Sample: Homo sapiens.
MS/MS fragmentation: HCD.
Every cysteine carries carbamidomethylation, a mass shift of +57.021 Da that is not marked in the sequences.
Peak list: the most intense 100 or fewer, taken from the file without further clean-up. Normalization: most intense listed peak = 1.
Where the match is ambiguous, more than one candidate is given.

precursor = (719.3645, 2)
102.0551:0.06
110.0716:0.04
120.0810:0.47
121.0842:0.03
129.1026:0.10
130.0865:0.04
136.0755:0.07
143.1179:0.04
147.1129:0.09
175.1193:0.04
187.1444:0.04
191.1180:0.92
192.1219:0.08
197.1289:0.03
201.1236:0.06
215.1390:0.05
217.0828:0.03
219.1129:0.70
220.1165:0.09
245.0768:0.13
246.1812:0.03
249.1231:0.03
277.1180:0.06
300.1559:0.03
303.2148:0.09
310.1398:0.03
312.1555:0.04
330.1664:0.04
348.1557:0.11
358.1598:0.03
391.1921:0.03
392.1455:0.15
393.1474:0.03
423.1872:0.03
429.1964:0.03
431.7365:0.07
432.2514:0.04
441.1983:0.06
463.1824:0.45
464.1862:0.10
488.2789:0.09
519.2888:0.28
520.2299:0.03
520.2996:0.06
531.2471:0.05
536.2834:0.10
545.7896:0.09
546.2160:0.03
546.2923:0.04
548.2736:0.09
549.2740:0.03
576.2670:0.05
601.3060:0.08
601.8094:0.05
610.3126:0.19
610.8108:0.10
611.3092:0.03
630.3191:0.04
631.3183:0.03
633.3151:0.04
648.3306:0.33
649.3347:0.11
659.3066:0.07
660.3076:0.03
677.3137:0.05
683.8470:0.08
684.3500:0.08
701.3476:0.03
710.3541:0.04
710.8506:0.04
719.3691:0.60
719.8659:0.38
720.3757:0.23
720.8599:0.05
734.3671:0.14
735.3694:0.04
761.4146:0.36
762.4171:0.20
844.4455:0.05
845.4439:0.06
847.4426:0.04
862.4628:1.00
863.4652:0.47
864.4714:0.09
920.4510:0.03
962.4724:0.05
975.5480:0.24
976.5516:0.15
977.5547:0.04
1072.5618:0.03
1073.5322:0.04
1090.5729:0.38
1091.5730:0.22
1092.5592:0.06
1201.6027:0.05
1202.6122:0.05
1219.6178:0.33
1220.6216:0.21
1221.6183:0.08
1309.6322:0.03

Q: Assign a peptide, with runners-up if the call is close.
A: AFEDITLESERK
P(correct): 0.99
Other contenders: none found

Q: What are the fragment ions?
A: 862.4628 [y7], 191.1180 [a2], 219.1129 [b2], 719.3691 [parent^2], 120.0810 [Imm-F], 863.4652 [y7 iso1], 463.1824 [b4], 1090.5729 [y9], 719.8659 [parent^2 iso1], 761.4146 [y6], 648.3306 [y5], 1219.6178 [y10], 519.2888 [y4], 975.5480 [y8], 1091.5730 [y9 iso1], 1220.6216 [y10 iso1], 762.4171 [y6 iso1], 610.3126 [y10^2], 392.1455 [internal FED], 976.5516 [y8 iso1], 245.0768 [internal ED], 348.1557 [b3], 649.3347 [y5 iso1], 610.8108 [y10^2 iso1], 464.1862 [b4 iso1], 129.1026 [y1-18], 548.2736 [a5], 303.2148 [y2], 864.4714 [y7 iso2], 147.1129 [y1], 220.1165 [b2 iso1], 545.7896 [y9^2], 488.2789 [y8^2], 683.8470 [y11^2], 192.1219 [a2 iso1], 601.3060 [y10-18^2], 684.3500 [y11^2 iso1], 1221.6183 [y10 iso2], 659.3066 [b6-18], 431.7365 [y7^2], 277.1180 [internal FE], 845.4439 [y7-17], 102.0551 [Imm-E], 1201.6027 [y10-18], 1202.6122 [y10-18 iso1], 601.8094 [y10-18^2 iso1], 576.2670 [b5], 844.4455 [y7-18], 677.3137 [b6], 215.1390 [internal IT], 710.3541 [parent-18^2], 330.1664 [internal DIT], 710.8506 [parent-18^2 iso1], 546.2923 [y9^2 iso1], 187.1444 [internal IT-28], 977.5547 [y8 iso2], 630.3191 [y5-18], 312.1555 [internal DIT-18], 130.0865 [y1-17], 1072.5618 [y9-18], 358.1598 [internal EDI], 249.1231 [internal FE-28], 549.2740 [a5 iso1], 393.1474 [internal FED iso1], 631.3183 [y5-18 iso1], 121.0842 [Imm-F iso1], 660.3076 [b6-18 iso1], 197.1289 [internal IT-18], 217.0828 [internal ES], 611.3092 [y10^2 iso2]

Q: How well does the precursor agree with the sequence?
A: The error is -0.2 ppm, given a calculated m/z of 719.3646.

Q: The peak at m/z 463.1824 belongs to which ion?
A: The annotation at m/z 463.1824 is b4, which stands for the first 4 residues (AFED), charge 1+.

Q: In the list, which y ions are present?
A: y1, y2, y4, y5, y6, y7, y8, y9, y10 and y11.

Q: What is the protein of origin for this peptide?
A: Pre-mRNA-processing factor 40 homolog A (PRPF40A, O75400), residues 779 to 790.